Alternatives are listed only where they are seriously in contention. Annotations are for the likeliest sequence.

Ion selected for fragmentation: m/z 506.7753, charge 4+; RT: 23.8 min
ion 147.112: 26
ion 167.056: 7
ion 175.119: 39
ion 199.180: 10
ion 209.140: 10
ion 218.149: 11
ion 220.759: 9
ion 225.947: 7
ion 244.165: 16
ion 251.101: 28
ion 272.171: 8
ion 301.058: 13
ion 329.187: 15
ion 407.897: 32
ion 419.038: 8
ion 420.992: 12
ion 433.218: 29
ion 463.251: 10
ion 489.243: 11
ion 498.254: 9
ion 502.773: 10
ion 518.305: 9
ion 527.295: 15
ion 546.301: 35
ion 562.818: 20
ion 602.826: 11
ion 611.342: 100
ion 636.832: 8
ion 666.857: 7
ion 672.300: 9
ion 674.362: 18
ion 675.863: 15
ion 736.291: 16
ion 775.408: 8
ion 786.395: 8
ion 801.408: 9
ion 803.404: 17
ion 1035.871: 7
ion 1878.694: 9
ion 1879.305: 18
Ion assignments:
- 175.12: y1+
- 407.90: y11+++
- 433.22: b3+
- 463.25: y8++
- 518.31: a4+
- 527.30: y9++
- 546.30: b4+
- 562.82: y10++
- 602.83: y11-NH3++
- 611.34: y11++
- 666.86: y12-H2O++
- 674.36: b5+
- 675.86: y12++
- 775.41: a6+
- 803.40: b6+
Proposed sequence: REFIQEPAKNRPGPQTR (99%)
Mods: none; Cleavages seen: 8 of 16; Organism: Homo sapiens; Order not shown by the fragments: R1-F3, N10-T16

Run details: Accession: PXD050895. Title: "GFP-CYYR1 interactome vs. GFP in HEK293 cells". Species sampled: Homo sapiens. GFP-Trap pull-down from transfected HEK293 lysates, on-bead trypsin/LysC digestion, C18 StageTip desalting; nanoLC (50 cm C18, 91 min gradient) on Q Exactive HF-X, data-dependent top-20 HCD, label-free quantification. Digestion protease: trypsin. How were the spectra acquired? On Q Exactive HF-X, using HCD.